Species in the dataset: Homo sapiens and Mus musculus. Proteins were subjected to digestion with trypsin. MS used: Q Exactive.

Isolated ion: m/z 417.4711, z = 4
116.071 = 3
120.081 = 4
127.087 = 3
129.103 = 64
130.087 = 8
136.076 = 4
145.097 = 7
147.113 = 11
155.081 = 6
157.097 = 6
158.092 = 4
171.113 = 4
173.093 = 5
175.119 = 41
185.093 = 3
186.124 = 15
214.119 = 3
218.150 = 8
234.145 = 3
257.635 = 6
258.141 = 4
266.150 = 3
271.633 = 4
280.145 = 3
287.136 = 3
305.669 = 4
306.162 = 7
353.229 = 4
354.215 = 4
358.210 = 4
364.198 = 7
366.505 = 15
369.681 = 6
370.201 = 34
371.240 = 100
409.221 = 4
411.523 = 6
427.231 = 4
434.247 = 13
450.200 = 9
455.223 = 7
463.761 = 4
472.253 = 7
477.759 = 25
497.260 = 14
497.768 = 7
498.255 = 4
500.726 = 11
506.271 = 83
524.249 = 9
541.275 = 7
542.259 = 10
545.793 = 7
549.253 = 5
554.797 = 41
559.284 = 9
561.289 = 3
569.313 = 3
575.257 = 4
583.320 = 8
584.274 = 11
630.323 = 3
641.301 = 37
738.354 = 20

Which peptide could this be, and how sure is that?
GKTANSPGSGARPDPVR
Confidence in the match: 99%

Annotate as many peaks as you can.
127.087 = int. PG-CO; 145.097 = int. TA-CO; 155.081 = int. PG; 157.097 = int. SP-CO; 158.092 = y1-NH3; 173.093 = int. TA; 175.119 = y1; 185.093 = int. SP; 186.124 = b2; 271.633 = b6-NH3 2+; 280.145 = b6 2+; 287.136 = int. TAN; 353.229 = y3-H2O; 354.215 = y3-NH3; 358.210 = b4; 370.201 = y11 3+; 371.240 = y3; 434.247 = y8 2+; 455.223 = b5-NH3; 472.253 = b5; 477.759 = y9 2+; 498.255 = b16 3+; 506.271 = y10 2+; 541.275 = b6-H2O; 542.259 = b6-NH3; 545.793 = y11-H2O 2+; 554.797 = y11 2+; 559.284 = b6; 583.320 = y5

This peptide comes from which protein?
Probable ATP-dependent RNA helicase DDX10 (DDX10, Q13206, Homo sapiens), residues 2 to 18.

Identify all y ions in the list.
y1, y3, y5, y8, y9, y10 and y11.

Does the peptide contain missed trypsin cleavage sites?
Missed sites: 1, after K2.

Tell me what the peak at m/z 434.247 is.
m/z 434.247, ion y8 2+, the last 8 residues (GARPDPVR), charge 2+.